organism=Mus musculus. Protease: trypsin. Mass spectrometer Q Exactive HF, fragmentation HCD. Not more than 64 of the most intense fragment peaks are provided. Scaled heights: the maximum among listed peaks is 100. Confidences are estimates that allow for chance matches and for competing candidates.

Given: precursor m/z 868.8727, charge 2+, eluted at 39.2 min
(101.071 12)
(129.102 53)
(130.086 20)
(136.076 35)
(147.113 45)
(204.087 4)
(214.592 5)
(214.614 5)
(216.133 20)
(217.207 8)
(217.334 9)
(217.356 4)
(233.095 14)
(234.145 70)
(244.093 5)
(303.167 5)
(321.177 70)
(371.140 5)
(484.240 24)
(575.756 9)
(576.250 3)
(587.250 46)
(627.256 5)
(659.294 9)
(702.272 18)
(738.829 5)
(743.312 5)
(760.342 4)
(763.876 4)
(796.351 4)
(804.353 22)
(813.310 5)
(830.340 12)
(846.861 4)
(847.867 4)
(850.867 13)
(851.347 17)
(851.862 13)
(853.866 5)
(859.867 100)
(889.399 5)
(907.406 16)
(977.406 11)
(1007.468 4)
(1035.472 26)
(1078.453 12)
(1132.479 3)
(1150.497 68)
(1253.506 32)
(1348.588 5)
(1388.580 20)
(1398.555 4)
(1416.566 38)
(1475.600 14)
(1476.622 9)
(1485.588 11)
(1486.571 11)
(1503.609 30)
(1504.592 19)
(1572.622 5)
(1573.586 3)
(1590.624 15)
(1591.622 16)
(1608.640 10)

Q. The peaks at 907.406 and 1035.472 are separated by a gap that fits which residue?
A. A residue mass of 128.059, that of glutamine (Q), matches the observed gap of 128.066.

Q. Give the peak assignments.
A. 101.071 immonium Q, 129.102 y1-H2O, 130.086 y1-NH3, 136.076 immonium Y, 147.113 y1, 216.133 y2-H2O, 233.095 a2, 234.145 y2, 244.093 QD internal, 303.167 y3-H2O, 321.177 y3, 371.140 b3-H2O, 484.240 y4, 575.756 b9++, 587.250 y5, 627.256 b10++, 659.294 b5, 702.272 y6, 738.829 y12++, 743.312 b6-NH3, 760.342 b6, 804.353 y13++, 813.310 y7-NH3, 830.340 y7, 859.867 p-H2O++, 889.399 b7-H2O, 907.406 b7, 977.406 y8, 1007.468 a8, 1035.472 b8, 1078.453 y9, 1132.479 b9-H2O, 1150.497 b9, 1253.506 b10, 1348.588 y11, 1388.580 a11, 1398.555 b11-H2O, 1416.566 b11, 1475.600 a12, 1485.588 b12-H2O, 1486.571 b12-NH3, 1503.609 b12, 1572.622 b13-H2O, 1590.624 b13, 1591.622 b13 isotope

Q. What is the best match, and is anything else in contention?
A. {"EMQNRTFQDCYSSK": "99%"}